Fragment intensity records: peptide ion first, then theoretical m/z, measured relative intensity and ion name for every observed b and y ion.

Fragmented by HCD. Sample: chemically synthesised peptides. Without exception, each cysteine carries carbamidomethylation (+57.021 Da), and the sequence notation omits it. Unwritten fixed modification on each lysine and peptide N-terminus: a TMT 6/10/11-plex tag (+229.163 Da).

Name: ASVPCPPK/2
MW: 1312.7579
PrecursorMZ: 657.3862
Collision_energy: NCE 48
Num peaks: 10
301.21 48 b1
376.28 64 y1
388.24 100 b2
473.33 41 y2
487.31 27 b3
570.38 39 y3
584.36 1 b4
730.41 4 y4
744.39 3 b5
827.46 3 y5

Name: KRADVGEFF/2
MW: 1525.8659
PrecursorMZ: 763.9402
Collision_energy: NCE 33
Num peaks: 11
166.09 6 y1
313.15 8 y2
465.30 100 b4++
514.83 6 b5++
543.35 7 b6++
587.43 3 b1
607.87 53 b7++
681.40 19 b8++
929.59 3 b4
940.45 2 y8
1214.73 2 b7

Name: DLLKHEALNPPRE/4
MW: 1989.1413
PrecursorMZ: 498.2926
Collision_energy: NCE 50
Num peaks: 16
148.06 1 y1
249.64 2 y4++
304.16 4 y2
345.20 32 b1
355.90 3 b5+++
398.91 2 b6+++
401.21 13 y3
458.28 27 b2
464.82 100 b4++
498.27 21 y4
533.34 14 b5++
571.37 13 b3
597.87 3 b6++
612.31 6 y5
725.39 2 y6
796.43 2 y7

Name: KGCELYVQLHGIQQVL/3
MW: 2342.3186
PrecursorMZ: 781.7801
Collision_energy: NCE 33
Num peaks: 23
132.10 7 y1
231.17 7 y2
359.23 3 y3
402.74 3 b3++
467.27 15 b4++
487.29 3 y4
523.81 15 b5++
605.34 31 b6++
654.87 30 b7++
718.90 100 b8++
770.43 3 y13++
775.44 69 b9++
794.45 7 y7
843.97 20 b10++
872.48 26 b11++
929.03 11 b12++
993.06 10 b13++
1046.61 2 b5
1057.09 7 b14++
1209.67 2 b6
1308.74 3 b7
1436.80 2 b8
1549.88 3 b9